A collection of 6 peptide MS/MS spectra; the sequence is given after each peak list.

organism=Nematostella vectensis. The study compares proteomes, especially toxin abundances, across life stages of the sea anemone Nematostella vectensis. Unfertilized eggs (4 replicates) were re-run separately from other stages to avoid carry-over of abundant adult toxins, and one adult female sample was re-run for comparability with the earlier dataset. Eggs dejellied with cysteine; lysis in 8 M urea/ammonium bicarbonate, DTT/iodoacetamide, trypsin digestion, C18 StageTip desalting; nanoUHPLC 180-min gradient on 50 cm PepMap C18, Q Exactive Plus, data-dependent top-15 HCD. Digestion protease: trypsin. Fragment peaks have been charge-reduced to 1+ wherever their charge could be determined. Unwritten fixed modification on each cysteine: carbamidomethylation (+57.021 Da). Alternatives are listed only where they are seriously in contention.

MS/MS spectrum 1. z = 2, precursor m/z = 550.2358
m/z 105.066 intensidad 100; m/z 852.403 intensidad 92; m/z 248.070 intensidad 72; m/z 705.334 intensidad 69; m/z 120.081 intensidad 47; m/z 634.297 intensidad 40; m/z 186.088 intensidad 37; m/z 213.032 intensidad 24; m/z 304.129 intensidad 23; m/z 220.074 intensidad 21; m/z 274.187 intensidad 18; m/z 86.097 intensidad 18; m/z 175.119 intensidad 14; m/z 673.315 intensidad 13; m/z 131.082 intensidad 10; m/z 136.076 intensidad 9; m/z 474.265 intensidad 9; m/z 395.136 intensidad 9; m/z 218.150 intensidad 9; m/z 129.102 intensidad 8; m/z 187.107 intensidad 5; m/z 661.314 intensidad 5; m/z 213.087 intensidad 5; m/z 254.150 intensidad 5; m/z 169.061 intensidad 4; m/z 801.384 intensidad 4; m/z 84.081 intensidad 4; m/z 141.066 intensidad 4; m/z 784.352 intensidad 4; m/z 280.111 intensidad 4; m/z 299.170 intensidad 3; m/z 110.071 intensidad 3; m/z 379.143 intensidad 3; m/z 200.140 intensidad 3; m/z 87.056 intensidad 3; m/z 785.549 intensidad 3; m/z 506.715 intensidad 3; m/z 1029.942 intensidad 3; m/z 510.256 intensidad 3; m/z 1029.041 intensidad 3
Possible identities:
1. SCFACAEVR (prob. 99%)
Modified residues: only the fixed ones; Backbone bonds with an ion: 7 of 8; From protein: Cysteine and glycine-rich protein (muscle Lim 1.2, I2G9D7)
Peaks accounted for:
F immonium	120.081
y1	175.119
a2	220.074
b2	248.070
y2	274.187
internal-CFA	379.143
b3	395.136
y4	474.265
y8^2+	506.715
y5	634.297
y6	705.334
y7	852.403

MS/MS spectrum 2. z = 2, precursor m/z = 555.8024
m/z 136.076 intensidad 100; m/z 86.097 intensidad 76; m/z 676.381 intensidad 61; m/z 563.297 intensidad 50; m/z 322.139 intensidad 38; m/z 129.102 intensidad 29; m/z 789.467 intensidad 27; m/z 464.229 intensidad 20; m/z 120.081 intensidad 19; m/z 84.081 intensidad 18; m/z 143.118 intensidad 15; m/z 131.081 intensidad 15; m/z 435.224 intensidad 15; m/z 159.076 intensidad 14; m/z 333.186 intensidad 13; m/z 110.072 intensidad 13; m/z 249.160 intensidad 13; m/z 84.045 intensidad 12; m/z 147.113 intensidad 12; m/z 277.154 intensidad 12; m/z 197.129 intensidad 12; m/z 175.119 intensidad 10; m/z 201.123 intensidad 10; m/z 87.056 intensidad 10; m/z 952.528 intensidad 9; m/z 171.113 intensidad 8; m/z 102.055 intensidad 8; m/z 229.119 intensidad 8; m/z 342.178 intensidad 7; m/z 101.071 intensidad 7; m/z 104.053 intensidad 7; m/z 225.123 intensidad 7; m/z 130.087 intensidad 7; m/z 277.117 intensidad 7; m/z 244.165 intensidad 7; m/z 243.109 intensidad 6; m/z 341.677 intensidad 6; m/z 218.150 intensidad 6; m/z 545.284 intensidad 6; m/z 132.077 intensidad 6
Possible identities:
1. SAYLIVMGTR (prob. 99%)
Modified residues: none; Backbone bonds with an ion: 7 of 9; From protein: UspA domain-containing protein (NEMVEDRAFT_v1g211421, A7SFD3)
Peaks accounted for:
L/I immonium	86.097
M immonium	104.053
a2	131.081
Y immonium	136.076
b2	159.076
y1	175.119
internal-YL-CO	249.160
internal-YL	277.154
b3	322.139
y3	333.186
b4	435.224
y4	464.229
y5-H2O	545.284
y5	563.297
y6	676.381
y7	789.467
y8	952.528

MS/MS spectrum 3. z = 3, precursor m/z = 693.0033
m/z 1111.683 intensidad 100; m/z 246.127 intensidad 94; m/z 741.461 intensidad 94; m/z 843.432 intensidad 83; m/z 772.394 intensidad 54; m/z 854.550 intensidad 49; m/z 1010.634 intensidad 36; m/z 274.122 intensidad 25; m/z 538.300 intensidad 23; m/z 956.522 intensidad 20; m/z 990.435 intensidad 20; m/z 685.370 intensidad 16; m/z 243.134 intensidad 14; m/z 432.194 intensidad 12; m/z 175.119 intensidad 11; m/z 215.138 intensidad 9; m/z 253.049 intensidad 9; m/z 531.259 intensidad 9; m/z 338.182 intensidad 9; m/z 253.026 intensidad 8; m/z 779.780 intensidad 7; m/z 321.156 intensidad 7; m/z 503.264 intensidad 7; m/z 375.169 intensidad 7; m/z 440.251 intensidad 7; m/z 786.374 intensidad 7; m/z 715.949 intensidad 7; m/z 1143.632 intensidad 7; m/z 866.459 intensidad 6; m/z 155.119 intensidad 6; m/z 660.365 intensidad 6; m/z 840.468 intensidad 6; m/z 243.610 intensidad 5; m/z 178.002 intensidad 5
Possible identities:
1. IEEFGGLEDMIASFSLYR (prob. 99%)
Modified residues: none; Backbone bonds with an ion: 9 of 17; From protein: C2 domain-containing protein (NEMVEDRAFT_v1g98802, A7RZG6)
Peaks accounted for:
y1	175.119
a2	215.138
b2	243.134
y2-NH3	321.156
y2	338.182
y4	538.300
y5	685.370
y6	772.394
y7	843.432
y8	956.522
b9	990.435

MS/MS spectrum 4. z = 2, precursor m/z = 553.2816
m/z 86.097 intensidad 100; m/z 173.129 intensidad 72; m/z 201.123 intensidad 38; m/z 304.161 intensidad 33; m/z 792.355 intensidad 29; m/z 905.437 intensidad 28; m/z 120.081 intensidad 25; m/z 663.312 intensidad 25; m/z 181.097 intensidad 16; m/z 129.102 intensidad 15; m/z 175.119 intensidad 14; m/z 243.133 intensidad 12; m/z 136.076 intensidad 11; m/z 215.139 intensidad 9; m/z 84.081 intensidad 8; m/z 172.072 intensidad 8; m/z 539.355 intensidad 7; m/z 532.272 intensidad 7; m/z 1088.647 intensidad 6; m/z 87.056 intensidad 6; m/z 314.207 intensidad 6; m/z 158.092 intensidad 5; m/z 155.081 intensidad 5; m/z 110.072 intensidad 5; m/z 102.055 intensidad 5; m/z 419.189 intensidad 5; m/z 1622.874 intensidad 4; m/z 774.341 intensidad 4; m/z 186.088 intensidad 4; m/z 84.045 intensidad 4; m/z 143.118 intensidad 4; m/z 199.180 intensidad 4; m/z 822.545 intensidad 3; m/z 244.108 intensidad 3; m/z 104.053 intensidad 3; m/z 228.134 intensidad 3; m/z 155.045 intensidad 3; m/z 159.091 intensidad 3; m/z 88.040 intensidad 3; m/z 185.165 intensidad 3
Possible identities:
1. SLLEMLDER (prob. 99%)
Modified residues: none; Backbone bonds with an ion: 7 of 8; From protein: Uncharacterized protein (NEMVEDRAFT_v1g50857, A7SRZ4)
Peaks accounted for:
E-H2O immonium	84.045
L/I immonium	86.097
D immonium	88.040
E immonium	102.055
M immonium	104.053
y1-NH3	158.092
a2	173.129
y1	175.119
b2	201.123
internal-LE-CO	215.139
internal-LE	243.133
y2	304.161
b3	314.207
y3	419.189
y4	532.272
y5	663.312
y6-H2O	774.341
y6	792.355
y7	905.437

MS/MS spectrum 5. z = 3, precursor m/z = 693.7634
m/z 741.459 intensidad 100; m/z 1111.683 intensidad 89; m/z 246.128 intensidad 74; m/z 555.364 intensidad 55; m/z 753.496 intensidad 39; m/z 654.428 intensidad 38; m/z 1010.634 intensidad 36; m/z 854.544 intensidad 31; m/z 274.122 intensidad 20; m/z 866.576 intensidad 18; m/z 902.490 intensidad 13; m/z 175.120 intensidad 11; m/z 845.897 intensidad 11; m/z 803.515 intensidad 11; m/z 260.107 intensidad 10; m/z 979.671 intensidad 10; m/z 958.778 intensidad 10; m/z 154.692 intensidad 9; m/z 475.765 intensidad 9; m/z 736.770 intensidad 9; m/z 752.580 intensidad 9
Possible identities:
1. MQLGIVPYVVLLVVPILGR (prob. 90%)
Modified residues: none; Backbone bonds with an ion: 8 of 18; From protein: TATA-binding protein-associated factor 172 (NEMVEDRAFT_v1g169525, A7SE43)
Peaks accounted for:
y1	175.120
b2	260.107
y5	555.364
y6	654.428
y7	753.496
y8	866.576
b8	902.490
y9	979.671

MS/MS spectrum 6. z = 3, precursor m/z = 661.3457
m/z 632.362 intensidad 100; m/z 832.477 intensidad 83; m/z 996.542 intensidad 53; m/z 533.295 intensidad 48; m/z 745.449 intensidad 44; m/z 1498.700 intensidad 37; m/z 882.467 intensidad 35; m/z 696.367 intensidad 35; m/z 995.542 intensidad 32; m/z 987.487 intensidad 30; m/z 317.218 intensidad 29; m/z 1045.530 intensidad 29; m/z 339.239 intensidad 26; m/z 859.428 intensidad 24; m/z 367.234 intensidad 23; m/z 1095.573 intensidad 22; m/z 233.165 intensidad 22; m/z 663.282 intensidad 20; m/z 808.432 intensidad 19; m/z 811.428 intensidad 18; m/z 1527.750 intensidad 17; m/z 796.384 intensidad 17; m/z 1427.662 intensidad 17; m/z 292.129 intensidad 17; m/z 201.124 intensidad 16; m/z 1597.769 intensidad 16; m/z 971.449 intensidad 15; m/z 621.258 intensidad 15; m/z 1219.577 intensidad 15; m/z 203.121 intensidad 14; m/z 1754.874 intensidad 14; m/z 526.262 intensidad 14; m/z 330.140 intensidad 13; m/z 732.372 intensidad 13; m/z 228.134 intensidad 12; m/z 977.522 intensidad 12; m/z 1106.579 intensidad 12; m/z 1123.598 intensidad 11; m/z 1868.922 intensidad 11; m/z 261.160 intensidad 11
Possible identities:
1. LGPVSGGQYQYSIVTDGLK (prob. 99%)
Modified residues: none; Backbone bonds with an ion: 9 of 18; From protein: Lipocalin/cytosolic fatty-acid binding domain-containing protein (NEMVEDRAFT_v1g170611, A7SH61)
Peaks accounted for:
internal-SI	201.124
internal-QY	292.129
y3	317.218
internal-SGGQ	330.140
a4	339.239
b4	367.234
internal-PVSGGQ	526.262
y5	533.295
y6	632.362
b8	696.367
y7	745.449
y8	832.477
b9	859.428
y9-H2O	977.522
b10	987.487
y9	995.542
y10-NH3	1106.579
y10	1123.598
b12-H2O	1219.577